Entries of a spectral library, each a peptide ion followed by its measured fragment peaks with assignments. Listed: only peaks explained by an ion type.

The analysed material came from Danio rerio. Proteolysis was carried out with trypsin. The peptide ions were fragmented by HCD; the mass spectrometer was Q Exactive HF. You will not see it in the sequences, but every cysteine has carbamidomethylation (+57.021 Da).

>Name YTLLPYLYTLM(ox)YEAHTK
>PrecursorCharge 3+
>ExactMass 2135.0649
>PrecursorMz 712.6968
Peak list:
- 136.076,10000 imm(Y)
- 360.193,7144 b3-18
- 261.124,6411 internal-PY
- 247.108,5571 b2-18
- 374.209,4805 internal-LPY
- 237.124,4766 a2
- 823.404,4202 y13(2+)
- 233.129,4111 internal-PY-28
- 265.119,3652 b2
- 1272.598,3413 y10
- 1109.531,3000 y9
- 199.181,2925 internal-LL-28
- 895.401,2499 y7
- 748.366,2144 y6
- 1008.485,1898 y8
- 1208.603,1779 y10-64
- 378.203,1743 b3
- 215.140,1692 internal-TL
- 1045.536,1553 y9-64
- 227.176,1532 internal-LL
- 831.402,1495 y7-64
- 1385.681,1422 y11
- 129.103,1375 y1-18
- 456.258,1333 y4
- 385.219,1271 y3
- 187.145,1188 internal-TL-28
- 791.400,1154 y13-64(2+)
- 248.161,1094 y2
- 537.271,1068 internal-PYLY
- 814.398,1064 y13-18(2+)
- 944.486,1019 y8-64
- 110.072,957 imm(H)
- 880.446,927 y14(2+)+i
- 733.397,919 b6-18
- 585.301,886 y5
- 1321.686,837 y11-64
- 147.113,807 y1
- 249.161,800 internal-YL-28
- 751.409,795 b6
- 638.320,737 internal-PYLYT
- 879.948,707 y14(2+)
- 693.347,703 y11(2+)
- 277.155,701 internal-YL
- 774.885,593 y12(2+)
- 211.145,590 internal-LP
- 487.294,583 internal-LLPY
Reliability: 0.99

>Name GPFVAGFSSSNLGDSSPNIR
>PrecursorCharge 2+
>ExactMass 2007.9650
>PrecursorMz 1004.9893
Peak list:
- 1333.641,10000 y13
- 1537.729,8251 y15
- 1608.765,7575 y16
- 302.151,6667 b3
- 673.363,4881 y6
- 1246.603,4119 y12
- 845.407,4046 y8
- 373.223,3792 a4
- 1480.704,2797 y14
- 120.081,2468 imm(F)
- 1159.565,2397 y11
- 155.082,2221 b2
- 472.258,2148 b5
- 499.296,2100 y4
- 127.087,2009 a2
- 401.219,1909 b4
Reliability: 0.99

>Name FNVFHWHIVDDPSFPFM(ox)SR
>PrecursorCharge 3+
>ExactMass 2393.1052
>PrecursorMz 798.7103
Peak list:
- 120.081,10000 imm(F)
- 653.309,6841 y5
- 984.466,6260 y8
- 920.465,5596 y8-64
- 262.120,5220 b2
- 589.312,3708 y5-64
- 968.457,3481 b7
- 705.834,3345 b11(2+)
- 159.092,3250 imm(W)
- 484.731,3181 b7(2+)
- 110.072,2661 imm(H)
- 175.119,2188 y1
- 831.393,1968 b6
- 800.382,1599 y6
- 541.273,1573 b8(2+)
- 1150.524,1556 y10-64
- 887.406,1521 y7
- 823.408,1469 y7-64
- 1313.583,1437 y11
- 940.460,1416 a7
- 361.188,1398 b3
- 1081.534,1387 b8
- 1410.641,1359 b11
- 492.733,1339 y8(2+)
- 736.380,1285 y6-64
- 327.158,1194 y5(2+)
- 1035.496,1140 y9-64
- 789.383,1096 b13-18(2+)+i
- 185.093,990 internal-PS
- 1214.517,951 y10
- 788.878,947 b13-18(2+)
- 645.314,905 b5
- 1099.496,867 y9
- 167.081,827 internal-PS-18
- 262.150,766 y2
Reliability: 0.99

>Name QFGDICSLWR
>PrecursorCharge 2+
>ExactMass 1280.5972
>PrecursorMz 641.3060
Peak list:
- 120.081,10000 imm(F)
- 133.043,6338 imm(C(cam))
- 632.301,5630 precursor-18(2+)
- 721.344,5156 y5
- 1006.472,4277 y8
- 175.119,2788 y1
- 159.092,2676 imm(W)
- 834.428,2507 y6
- 561.314,2086 y4
- 431.158,1770 b4-17
- 248.141,1364 a2
- 259.109,1359 b2-17
- 361.200,1054 y2
Reliability: 0.99